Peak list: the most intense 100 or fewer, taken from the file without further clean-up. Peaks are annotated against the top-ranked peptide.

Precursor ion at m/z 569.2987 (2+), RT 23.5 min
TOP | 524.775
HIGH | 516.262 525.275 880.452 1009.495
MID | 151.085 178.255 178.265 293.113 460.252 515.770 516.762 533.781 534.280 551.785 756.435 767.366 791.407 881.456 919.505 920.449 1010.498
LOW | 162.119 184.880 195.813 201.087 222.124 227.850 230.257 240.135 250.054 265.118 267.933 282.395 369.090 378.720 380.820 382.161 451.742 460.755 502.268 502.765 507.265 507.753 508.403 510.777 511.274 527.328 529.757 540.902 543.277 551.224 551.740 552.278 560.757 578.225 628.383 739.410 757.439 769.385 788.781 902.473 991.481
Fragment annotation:
* 524.78 = b8++
* 1009.50 = y8
* 516.26 = b8-NH3++
* 880.45 = y7
* 525.28 = b8++ isotope
* 516.76 = b8-NH3++ isotope
* 1010.50 = y8 isotope
* 756.44 = b6
* 460.25 = b7++
* 919.51 = b7
* 881.46 = y7 isotope
* 293.11 = int. YE
* 515.77 = b8-H2O++
* 767.37 = y6
* 451.74 = b7-NH3++
* 739.41 = b6-NH3
* 991.48 = y8-H2O
* 902.47 = b7-NH3
* 757.44 = b6 isotope
* 201.09 = y2-H2O
* 527.33 = b4
* 240.14 = b2-H2O
* 382.16 = y3
* 378.72 = b6++
* 628.38 = b5
* 460.76 = b7++ isotope
* 265.12 = int. YE-CO
Leading candidate: KEIRTQYEA
Estimated probability: 0.99
Mods: none
Elemental formula: C49H80N14O17
Precursor mass error: +0.2 ppm
Bond coverage: 8 of 8
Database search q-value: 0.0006
Protein: Glial fibrillary acidic protein (GFAP, P14136)
Location: 236-244
Protein's organism: Homo sapiens
Neutral mass: 1136.583 Da

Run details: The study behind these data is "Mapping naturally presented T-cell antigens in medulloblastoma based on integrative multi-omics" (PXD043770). organism=Homo sapiens. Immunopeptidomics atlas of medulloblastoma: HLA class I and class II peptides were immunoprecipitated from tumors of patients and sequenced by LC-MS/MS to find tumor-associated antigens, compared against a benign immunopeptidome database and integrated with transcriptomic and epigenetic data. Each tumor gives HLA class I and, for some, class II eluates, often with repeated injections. The sample: material: brain tumor tissue; clinical group: medulloblastoma; extract: HLA class I immunoprecipitation (W6/32). Undigested sample; no protease applied. Recorded with CID fragmentation (instrument: Orbitrap Fusion Lumos).